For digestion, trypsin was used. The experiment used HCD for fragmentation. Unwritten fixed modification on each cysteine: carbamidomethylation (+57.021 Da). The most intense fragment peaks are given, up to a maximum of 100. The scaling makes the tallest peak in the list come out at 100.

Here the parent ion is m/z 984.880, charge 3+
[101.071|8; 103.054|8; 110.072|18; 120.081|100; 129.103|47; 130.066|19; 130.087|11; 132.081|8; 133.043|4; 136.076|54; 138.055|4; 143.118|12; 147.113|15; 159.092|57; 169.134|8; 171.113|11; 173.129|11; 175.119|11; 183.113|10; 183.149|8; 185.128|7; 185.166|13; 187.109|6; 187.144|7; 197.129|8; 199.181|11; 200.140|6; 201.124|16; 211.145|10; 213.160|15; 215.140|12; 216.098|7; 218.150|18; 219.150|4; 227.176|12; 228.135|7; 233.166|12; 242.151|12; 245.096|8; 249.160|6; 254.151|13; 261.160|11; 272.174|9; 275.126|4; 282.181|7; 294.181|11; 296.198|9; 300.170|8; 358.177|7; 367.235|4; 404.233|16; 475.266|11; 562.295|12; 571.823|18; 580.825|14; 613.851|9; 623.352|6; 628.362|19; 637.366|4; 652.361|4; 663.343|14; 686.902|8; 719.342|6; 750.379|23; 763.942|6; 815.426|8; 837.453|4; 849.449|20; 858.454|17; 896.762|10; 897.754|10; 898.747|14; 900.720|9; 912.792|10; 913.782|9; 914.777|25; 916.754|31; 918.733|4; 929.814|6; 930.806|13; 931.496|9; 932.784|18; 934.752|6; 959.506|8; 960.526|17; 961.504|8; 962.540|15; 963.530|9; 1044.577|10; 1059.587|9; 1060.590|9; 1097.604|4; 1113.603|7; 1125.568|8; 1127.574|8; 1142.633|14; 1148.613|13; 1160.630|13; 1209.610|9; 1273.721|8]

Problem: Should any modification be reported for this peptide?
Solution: Yes. Modification(s): oxidation on M4.

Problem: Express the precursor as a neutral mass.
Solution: Taking the proton mass 1.00728 off the m/z and then multiplying by 3 gives 2951.618 Da.

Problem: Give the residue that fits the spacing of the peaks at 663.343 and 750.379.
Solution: Observed difference: 87.036. Matching residue: serine (S). Residue mass: 87.032.

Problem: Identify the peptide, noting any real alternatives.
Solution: KLPM(+15.99)IDFVVTLVATFLWLVSTSAWAK
P(correct): 99%
Lower-ranked matches: nothing close

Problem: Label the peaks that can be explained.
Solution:
120.081 immonium F
159.092 immonium W
129.103 y(1)-H2O+
750.379 y(7)+
849.449 y(8)+
628.362 b(11)-H2O++
571.823 b(10)-H2O++
218.150 y(2)+
960.526 b(8)+
404.233 y(3)+
201.124 y(2)-NH3+
962.540 y(9)+
147.113 y(1)+
580.825 b(10)++
1142.633 b(10)-H2O+
663.343 y(6)+
1160.630 b(10)+
1148.613 y(10)+
562.295 y(5)+
475.266 y(4)+
130.087 y(1)-NH3+
1059.587 b(9)+
1060.590 b(9)+ isotope
1273.721 b(11)+
686.902 b(12)++
358.177 LPM(+15.99) internal
763.942 b(14)-H2O++
200.140 y(2)-H2O+
719.342 PM(+15.99)IDFV internal
637.366 b(11)++

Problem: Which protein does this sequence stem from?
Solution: Synaptophysin-like protein 1 (SYPL1, Q16563), residues 148 to 173.

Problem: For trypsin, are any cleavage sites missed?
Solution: No cut occurred after K1, so the count is 1.